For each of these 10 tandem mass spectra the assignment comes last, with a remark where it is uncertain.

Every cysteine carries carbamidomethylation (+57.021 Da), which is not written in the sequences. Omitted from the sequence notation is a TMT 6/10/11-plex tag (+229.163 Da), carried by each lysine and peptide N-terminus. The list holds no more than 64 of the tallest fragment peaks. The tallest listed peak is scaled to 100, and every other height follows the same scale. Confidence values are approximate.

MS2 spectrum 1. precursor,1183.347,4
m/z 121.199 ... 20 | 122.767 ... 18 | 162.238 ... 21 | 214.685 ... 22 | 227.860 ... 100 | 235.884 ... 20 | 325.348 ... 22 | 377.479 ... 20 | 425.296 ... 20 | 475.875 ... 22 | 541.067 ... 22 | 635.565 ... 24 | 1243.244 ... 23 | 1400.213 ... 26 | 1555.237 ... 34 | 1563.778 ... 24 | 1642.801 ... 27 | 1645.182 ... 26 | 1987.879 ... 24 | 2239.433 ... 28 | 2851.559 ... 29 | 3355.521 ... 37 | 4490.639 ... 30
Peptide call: unknown

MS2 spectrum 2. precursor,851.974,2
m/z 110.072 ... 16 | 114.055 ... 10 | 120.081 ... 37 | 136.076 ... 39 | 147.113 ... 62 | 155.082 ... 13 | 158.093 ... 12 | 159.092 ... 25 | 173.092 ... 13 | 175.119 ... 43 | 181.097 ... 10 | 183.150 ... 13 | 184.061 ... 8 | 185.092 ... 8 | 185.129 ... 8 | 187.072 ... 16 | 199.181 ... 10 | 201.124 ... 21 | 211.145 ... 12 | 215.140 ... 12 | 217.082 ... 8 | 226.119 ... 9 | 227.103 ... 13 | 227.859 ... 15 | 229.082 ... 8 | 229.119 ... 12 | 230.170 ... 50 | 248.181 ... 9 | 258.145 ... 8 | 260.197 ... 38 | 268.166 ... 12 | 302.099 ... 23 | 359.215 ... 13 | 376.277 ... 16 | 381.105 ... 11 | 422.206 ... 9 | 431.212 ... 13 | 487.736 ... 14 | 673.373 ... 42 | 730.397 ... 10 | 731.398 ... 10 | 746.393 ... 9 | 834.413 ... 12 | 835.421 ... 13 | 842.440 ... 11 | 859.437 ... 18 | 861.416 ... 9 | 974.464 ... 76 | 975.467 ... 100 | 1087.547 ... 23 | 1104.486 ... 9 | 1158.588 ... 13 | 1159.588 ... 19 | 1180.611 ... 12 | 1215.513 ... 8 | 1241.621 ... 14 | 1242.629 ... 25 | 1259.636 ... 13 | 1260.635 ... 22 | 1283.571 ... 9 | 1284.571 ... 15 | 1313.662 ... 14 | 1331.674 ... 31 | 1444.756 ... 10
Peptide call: unknown

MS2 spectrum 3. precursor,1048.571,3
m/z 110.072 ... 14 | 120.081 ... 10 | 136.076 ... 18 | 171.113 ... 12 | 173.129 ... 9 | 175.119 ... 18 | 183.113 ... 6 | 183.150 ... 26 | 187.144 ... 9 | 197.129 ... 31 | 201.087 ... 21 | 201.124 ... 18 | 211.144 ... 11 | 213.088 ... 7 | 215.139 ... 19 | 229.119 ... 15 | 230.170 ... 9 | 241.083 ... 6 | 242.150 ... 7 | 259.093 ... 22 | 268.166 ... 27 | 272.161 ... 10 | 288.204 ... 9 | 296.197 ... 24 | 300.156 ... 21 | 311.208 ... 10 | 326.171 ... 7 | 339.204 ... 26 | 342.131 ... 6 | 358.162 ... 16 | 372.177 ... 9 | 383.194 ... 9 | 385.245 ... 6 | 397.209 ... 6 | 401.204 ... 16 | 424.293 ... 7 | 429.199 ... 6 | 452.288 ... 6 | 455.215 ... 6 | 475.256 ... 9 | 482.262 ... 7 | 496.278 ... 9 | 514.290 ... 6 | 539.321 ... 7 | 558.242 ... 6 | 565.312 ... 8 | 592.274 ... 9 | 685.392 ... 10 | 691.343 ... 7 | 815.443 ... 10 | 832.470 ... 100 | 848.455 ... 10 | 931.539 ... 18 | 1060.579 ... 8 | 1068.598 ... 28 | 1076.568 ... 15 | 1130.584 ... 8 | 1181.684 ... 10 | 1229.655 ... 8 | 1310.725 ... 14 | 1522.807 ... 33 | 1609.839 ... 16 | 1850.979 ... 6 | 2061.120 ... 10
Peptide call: no peptide assigned

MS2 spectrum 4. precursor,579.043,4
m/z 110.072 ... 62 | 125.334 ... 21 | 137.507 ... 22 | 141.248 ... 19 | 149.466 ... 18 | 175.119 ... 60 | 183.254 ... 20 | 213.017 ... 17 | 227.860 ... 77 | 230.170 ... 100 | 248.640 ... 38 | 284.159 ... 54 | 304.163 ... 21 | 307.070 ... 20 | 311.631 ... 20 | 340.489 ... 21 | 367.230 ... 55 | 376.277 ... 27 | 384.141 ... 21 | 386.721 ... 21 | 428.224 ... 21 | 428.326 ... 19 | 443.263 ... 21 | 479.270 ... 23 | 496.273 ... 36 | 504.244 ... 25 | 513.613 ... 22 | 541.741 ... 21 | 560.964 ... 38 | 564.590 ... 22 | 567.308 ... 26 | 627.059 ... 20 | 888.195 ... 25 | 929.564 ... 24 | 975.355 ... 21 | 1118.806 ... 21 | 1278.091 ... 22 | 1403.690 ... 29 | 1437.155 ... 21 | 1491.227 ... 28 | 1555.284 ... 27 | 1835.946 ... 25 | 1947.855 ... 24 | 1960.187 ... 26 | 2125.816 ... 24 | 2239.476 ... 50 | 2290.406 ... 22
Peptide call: HEAAAQKQDQEDAEER
Match probability: 85%
Peak assignments: 110.072 H immonium, 175.119 y1, 230.170 whole tag, 248.640 b2²⁺, 284.159 b3²⁺, 304.163 y2, 367.230 b1, 496.273 b2, 504.244 y4, 567.308 b3

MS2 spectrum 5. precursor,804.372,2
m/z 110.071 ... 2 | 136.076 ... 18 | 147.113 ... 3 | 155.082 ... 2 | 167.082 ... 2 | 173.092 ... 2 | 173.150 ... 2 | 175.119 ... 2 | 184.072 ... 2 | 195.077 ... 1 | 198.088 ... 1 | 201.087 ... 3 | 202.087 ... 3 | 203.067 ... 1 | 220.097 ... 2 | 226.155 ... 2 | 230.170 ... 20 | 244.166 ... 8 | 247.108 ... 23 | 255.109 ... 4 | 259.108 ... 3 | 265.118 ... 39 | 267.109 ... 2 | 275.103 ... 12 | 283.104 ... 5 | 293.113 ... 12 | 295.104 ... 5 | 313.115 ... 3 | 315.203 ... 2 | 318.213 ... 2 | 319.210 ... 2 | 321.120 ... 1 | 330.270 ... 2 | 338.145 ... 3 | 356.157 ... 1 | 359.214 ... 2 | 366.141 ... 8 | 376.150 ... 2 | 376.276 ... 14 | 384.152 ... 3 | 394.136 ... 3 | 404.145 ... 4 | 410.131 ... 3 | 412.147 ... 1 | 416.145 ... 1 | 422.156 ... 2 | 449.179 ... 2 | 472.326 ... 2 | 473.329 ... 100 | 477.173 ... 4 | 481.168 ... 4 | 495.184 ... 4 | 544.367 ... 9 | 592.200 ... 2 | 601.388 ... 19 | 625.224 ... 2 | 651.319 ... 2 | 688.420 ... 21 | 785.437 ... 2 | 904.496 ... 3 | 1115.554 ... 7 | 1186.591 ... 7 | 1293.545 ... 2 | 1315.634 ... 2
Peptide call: no reliable match

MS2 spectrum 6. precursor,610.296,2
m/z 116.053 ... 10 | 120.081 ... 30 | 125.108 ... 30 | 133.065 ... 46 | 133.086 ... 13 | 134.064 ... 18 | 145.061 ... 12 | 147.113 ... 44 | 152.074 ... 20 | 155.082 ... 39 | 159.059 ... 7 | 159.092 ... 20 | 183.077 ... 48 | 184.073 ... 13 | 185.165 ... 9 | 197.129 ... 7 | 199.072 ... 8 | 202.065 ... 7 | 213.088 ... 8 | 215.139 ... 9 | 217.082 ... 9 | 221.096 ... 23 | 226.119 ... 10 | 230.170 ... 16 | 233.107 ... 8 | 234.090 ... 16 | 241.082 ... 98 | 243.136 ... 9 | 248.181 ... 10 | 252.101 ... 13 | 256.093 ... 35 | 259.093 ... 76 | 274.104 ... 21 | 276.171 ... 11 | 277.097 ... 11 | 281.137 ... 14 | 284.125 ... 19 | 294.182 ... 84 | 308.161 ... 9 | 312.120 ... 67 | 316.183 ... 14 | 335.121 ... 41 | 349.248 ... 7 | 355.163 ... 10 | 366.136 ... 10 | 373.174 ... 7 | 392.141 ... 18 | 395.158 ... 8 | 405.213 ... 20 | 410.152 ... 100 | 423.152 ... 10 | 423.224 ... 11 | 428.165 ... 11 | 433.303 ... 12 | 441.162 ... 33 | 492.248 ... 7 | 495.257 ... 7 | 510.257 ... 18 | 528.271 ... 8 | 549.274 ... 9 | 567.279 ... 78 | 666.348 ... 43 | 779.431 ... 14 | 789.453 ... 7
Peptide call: unassigned

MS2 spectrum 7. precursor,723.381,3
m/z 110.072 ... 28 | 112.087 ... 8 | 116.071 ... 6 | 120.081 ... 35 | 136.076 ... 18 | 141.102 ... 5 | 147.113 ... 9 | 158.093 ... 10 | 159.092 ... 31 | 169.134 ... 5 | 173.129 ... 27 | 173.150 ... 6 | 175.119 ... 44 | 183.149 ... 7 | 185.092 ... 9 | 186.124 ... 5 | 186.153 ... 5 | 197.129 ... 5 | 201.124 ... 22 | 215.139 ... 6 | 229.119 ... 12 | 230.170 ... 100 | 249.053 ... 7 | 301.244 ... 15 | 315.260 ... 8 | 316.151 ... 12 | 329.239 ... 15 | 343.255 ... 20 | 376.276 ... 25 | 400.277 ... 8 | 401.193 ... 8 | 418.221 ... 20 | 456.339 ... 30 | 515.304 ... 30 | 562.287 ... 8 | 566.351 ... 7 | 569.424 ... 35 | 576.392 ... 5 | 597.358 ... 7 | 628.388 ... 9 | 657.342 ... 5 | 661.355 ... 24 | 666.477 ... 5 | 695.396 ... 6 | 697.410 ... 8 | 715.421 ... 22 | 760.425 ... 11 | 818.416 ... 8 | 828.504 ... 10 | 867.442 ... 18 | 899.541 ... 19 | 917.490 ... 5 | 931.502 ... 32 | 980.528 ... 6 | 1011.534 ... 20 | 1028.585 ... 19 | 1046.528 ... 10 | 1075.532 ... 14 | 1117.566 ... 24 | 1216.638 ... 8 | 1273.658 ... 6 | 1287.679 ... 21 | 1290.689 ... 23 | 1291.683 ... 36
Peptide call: unknown

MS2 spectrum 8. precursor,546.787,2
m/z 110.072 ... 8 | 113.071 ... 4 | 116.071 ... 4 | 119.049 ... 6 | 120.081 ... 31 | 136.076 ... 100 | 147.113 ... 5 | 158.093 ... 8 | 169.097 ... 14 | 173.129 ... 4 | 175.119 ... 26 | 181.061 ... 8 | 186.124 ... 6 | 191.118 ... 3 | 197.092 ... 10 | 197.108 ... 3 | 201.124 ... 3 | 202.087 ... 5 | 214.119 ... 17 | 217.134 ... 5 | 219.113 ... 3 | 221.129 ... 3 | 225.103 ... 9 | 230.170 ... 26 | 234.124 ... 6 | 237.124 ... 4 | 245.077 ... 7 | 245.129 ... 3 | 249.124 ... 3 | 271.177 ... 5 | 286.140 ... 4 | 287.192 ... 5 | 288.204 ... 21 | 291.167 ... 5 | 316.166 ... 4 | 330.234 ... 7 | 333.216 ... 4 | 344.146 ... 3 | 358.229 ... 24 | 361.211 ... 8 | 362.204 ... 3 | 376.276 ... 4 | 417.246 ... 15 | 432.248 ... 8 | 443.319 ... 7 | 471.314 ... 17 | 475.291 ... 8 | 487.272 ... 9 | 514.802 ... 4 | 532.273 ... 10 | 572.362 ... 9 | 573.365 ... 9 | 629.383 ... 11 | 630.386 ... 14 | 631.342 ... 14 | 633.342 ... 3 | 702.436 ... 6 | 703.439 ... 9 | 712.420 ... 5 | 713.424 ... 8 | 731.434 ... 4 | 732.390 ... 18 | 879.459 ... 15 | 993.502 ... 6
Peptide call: no reliable match

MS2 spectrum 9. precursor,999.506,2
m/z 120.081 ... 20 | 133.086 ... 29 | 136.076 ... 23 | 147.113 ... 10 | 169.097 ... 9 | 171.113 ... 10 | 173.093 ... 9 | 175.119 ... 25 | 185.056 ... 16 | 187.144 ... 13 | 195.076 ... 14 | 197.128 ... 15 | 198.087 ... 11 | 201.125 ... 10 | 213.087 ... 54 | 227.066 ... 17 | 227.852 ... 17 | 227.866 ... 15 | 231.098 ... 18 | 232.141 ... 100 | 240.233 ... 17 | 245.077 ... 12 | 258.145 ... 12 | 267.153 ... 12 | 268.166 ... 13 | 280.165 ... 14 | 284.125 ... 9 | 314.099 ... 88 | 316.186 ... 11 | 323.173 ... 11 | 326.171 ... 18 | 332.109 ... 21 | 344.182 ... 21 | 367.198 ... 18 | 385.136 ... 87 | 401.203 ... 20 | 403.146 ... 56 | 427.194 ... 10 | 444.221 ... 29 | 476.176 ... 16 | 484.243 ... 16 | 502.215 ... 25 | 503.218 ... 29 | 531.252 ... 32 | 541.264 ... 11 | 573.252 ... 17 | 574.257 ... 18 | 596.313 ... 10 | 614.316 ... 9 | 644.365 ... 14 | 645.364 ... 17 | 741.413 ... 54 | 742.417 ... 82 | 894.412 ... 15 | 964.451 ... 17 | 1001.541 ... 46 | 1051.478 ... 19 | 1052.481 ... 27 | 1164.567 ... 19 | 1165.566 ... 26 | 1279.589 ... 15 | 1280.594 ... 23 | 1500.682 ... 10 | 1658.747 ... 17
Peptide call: no peptide assigned

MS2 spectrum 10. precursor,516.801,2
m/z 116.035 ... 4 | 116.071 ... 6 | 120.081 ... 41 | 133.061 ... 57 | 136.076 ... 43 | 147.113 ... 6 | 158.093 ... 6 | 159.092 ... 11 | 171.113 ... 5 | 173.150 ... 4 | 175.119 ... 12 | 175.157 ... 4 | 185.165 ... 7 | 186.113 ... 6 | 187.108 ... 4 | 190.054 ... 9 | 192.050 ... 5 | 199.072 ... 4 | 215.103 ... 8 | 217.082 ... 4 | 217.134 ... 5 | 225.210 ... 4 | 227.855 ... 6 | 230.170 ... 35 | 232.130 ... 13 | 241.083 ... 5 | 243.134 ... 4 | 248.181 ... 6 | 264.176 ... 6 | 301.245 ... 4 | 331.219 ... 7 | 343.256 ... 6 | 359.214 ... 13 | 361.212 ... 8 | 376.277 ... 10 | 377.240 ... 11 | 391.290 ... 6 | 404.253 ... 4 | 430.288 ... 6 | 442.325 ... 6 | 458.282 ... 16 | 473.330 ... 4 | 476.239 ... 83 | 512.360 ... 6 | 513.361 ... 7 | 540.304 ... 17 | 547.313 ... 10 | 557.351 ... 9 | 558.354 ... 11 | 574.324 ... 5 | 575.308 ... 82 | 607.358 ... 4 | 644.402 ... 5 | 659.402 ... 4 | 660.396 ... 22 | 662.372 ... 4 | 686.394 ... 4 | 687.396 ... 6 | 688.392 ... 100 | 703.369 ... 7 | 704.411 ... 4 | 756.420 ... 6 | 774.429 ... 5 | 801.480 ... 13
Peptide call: MDVLIVN
Match probability: 75%
Peak assignments: 116.035 y1-NH3, 133.061 y1, 215.103 y2-NH3, 230.170 whole tag, 232.130 y2, 361.212 b1, 476.239 b2, 547.313 a3, 575.308 b3, 660.396 a4, 688.392 b4, 801.480 b5

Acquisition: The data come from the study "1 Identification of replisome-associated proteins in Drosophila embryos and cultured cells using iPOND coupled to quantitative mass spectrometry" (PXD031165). Sample from Drosophila melanogaster. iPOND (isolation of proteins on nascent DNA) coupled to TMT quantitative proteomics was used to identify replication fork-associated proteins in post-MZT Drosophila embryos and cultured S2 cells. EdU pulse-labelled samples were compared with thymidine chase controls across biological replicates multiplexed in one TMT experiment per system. Recorded for this sample: extract: iPOND streptavidin pull-down of EdU-labelled nascent chromatin; multiplexed conditions: EdU pulse and thymidine chase replicates. The proteins were cleaved with trypsin. Fragmentation was carried out by HCD.